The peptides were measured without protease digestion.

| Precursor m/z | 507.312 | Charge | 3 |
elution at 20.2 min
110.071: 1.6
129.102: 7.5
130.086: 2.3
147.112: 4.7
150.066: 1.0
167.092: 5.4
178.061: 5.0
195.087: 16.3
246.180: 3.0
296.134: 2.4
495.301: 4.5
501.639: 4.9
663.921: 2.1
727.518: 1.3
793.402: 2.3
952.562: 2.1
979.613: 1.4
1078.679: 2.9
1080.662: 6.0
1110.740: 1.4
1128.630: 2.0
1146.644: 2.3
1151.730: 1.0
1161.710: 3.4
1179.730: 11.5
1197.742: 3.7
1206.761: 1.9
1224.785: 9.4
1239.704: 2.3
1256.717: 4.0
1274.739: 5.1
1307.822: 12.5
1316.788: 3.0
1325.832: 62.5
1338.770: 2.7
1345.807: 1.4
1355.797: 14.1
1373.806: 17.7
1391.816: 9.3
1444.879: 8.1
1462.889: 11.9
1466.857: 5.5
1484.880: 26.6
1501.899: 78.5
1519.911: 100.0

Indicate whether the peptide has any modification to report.
No, nothing to report.

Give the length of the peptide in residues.
The peptide has 13 residues.

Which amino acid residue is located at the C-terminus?
It is lysine (K).

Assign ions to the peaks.
Imm-H (110.071); y(1)-H2O (129.102); y(1)-NH3 (130.086); y(1) (147.112); a(2) (167.092); b(2) (195.087); y(2) (246.180); b(3) (296.134); y(6) (727.518); b(7) (793.402); y(9) (1110.740); b(10)-H2O (1128.630); b(10) (1146.644); y(10) (1224.785); b(11)-H2O (1256.717); b(11) (1274.739); y(11)-H2O (1307.822); y(11) (1325.832); a(12) (1345.807); b(12)-H2O (1355.797); b(12) (1373.806); y(12)-H2O (1444.879); y(12) (1462.889); precursor (1519.911)

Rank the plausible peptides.
GHTNNLRPKKKVK
Certainty: very high

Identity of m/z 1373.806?
Peak at m/z 1373.806, assigned b(12): the first 12 residues (GHTNNLRPKKKV), charge 1+.

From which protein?
Ubiquitin-ribosomal protein eL40 fusion protein (UBA52, P63048), residues 116 to 128.

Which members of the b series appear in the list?
b2, b3, b7, b10, b11 and b12.